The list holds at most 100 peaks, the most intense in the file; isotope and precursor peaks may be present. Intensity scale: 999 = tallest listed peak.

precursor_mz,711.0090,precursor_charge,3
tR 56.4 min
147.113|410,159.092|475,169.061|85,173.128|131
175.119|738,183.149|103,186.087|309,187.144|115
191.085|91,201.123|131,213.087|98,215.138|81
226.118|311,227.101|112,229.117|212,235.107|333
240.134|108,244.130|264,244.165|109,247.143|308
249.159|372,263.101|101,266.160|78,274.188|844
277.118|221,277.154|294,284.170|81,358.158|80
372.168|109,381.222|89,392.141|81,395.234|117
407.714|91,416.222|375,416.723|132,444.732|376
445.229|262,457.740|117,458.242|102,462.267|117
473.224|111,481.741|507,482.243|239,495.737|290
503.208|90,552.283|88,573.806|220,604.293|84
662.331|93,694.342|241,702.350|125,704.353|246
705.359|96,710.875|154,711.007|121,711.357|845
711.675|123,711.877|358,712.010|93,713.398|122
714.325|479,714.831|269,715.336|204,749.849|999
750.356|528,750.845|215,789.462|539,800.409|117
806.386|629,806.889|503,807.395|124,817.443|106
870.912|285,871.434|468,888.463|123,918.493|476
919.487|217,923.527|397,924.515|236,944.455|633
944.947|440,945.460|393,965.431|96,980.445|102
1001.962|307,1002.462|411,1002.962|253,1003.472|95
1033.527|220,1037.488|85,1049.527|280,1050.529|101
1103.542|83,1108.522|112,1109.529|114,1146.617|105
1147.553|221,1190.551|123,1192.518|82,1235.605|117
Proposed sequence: KDFELAGYGFDAEREEVR (99%)
Elemental formula: C94H139N25O32; Monoisotopic mass: 2130.0018 Da; Precursor mass error: +1.6 ppm; Backbone bonds with an ion: 10 of 17; Organism: Dreissena polymorpha; Residues the ladder does not order: G7-Y8, G9-D11, A12-E16
Explained peaks: 749.85 y13^2, 274.19 y2, 175.12 y1, 944.46 y16^2, 806.39 y14^2, 750.36 y13^2 13C, 806.89 y14^2 13C, 714.33 y12^2, 871.43 y7-NH3, 1002.46 y17^2 13C, 444.73 y7^2, 226.12 b2-H2O, 1001.96 y17^2, 870.91 y15^2, 714.83 y12^2 13C, 244.13 b2, 1002.96 y17^2 13C2, 704.35 b6, 715.34 y12^2 13C2, 807.40 y14^2 13C2, 1190.55 y10-NH3, 888.46 y7, 711.01 prec^3, 227.10 b2-NH3, 705.36 b6 13C, 1003.47 y17^2 13C3, 503.21 b4-NH3, 604.29 y10^2, 358.16 internal EEV

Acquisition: Sample organism: Dreissena polymorpha. Digestion: trypsin. These spectra were measured on Q Exactive HF.